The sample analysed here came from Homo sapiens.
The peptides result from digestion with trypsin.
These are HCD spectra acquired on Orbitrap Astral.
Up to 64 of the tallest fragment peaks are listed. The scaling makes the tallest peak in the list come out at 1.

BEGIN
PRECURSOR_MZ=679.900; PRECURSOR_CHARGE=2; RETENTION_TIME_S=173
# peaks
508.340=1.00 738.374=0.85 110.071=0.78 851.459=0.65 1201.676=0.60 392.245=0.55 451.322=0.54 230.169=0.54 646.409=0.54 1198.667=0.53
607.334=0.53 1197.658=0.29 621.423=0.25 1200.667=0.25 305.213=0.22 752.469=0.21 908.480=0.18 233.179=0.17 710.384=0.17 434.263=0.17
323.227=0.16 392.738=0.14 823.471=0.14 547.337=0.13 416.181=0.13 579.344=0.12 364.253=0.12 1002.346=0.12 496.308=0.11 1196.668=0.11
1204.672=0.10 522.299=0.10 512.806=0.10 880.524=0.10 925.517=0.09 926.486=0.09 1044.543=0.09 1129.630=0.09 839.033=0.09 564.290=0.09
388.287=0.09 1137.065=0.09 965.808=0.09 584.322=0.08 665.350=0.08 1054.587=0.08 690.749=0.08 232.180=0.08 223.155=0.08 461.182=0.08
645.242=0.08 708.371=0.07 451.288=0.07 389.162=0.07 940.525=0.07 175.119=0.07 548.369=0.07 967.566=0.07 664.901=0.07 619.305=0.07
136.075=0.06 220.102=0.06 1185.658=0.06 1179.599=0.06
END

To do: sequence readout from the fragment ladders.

The uncharged mass of the precursor at m/z 679.900 (2+) is 1357.785 Da.

y series, C-terminal residue first, counted from water plus a proton (19.018):
y1 451.322: +432.304 = K(+304.21)
y2 508.340: +57.018 = G
y3 621.423: +113.083 = L/I
y4 752.469: +131.046 = M
y5 880.524: +128.055 = Q
Whole peptide (MH+) minus the last y ion: 478.27 = perhaps S + S, after taking off the terminal +304.21

Starting from a proton (1.007), the b series reads from the N-terminus:
b1 392.245: +391.238 = S with the terminal +304.21
b3 607.334: +215.089 = a mass that would fit N + T, or Q + S
b4 738.374: +131.040 = M
b5 851.459: +113.085 = L/I
b6 908.480: +57.021 = G
Going from the last b ion to the whole peptide (MH+ minus water): 432.30 = K(+304.21)

b 392.245 plus y 880.524 differs from the neutral mass plus two protons by 87.03 = S

The match is (tmtpro)-SSQMIGK(tmtpro) (calculated mass 1357.788 Da). Telling L from I takes more than these masses.

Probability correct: 99%
Peak annotations:
ion	m/z
whole tag	305.213
a1	364.253
b1	392.245
y1	451.322
y2	508.340
a3	579.344
b3	607.334
y3	621.423
a4	710.384
b4	738.374
y4	752.469
b5	851.459
y5	880.524
b6	908.480